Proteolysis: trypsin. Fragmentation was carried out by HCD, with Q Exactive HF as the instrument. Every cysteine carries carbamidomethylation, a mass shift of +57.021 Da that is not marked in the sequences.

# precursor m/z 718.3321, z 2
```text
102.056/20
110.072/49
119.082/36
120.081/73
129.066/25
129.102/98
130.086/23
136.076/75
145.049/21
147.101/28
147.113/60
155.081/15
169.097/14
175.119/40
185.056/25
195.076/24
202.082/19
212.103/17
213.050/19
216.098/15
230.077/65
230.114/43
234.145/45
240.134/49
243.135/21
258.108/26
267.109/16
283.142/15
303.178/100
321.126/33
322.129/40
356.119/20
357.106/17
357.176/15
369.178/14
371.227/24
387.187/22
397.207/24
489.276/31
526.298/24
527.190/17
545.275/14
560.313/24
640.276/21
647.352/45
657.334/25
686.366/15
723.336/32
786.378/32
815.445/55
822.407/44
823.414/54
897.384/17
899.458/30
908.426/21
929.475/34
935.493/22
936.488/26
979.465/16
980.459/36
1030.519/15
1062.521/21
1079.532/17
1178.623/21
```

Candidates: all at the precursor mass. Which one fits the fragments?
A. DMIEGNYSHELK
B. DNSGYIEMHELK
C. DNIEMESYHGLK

B, namely DNSGYIEMHELK. Matched b and y fragment ions: 2 for A, 7 for B and 2 for C.

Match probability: 0.99
Matched peaks: 102.056 immonium E, 110.072 immonium H, 129.102 y(1)-H2O, 130.086 y(1)-NH3, 136.076 immonium Y, 147.113 y(1), 202.082 a(2), 213.050 b(2)-NH3, 230.077 b(2), 356.119 b(4)-H2O, 357.106 b(4)-NH3, 371.227 y(3)-H2O, 526.298 y(4), 527.190 internal EMHE, 657.334 y(5), 786.378 y(6), 899.458 y(7), 1062.521 y(8)
Likely interfering peptide: EKELLVAAYDQR (2+, m/z 717.89): 175.119 y(1), 303.178 y(2), 387.187 b(3), 723.336 y(6), 822.407 y(7), 935.493 y(8)